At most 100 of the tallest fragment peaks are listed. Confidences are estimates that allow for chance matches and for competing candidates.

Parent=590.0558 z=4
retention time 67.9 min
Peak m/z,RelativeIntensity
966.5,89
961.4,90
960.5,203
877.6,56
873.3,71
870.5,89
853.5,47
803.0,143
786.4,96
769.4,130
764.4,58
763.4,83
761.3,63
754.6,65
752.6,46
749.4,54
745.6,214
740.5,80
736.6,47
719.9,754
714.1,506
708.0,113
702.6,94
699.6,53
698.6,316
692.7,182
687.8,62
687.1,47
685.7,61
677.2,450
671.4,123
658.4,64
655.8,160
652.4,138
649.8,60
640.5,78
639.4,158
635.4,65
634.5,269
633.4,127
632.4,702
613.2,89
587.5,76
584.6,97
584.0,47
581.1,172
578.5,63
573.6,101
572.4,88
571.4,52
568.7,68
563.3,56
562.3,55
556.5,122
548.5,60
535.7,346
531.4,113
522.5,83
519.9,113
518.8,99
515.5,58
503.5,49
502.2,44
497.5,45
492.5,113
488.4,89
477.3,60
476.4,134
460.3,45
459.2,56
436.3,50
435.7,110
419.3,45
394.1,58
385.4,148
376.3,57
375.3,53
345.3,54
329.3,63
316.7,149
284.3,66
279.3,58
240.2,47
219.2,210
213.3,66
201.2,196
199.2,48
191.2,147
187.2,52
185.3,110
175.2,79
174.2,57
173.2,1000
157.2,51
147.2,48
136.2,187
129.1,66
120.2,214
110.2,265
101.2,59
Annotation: 175.2 y1 +R, 436.3 y3 +FN, 632.4 y5 +PV, 769.4 y6 +H, 385.4 y6++, 870.5 y7 +T, 492.5 y8++ +L, 584.6 y10++ +AI, 556.5 y14+++, 677.2 y17+++ +QSM[Oxidation], 719.9 y18+++ +Q, 201.2 b2 +SI, 329.3 b3 +Q, 960.5 b8, 173.2 a2, 110.2 immonium H, 120.2 immonium F, 633.4 y5 isotope, 961.4 b8 isotope
Proposed sequence: SIQQSM[Oxidation]LRDDAILTHPVFNR
How sure: confident, 99%
Runners-up: -
Mods: oxidation on M6
Calculated monoisotopic mass: 2356.1958 Da
Mass error: -0.7 ppm
Share of listed intensity explained: 38%
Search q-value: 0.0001
Measured neutral mass: 2356.194 Da
Order not fixed by the main ion series: S1-I2, Q4-M6, L7-R8, A11-I12, P16-V17, F18-N19

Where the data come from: Sampled organism(s): Salmonella phage SPN3US. Sample details: material: cells; medium: M9CA medium with glucose. Proteolytic enzyme: trypsin. Source instrument: Orbitrap Fusion Lumos. The fragment scans are low resolution (about ±0.5 m/z).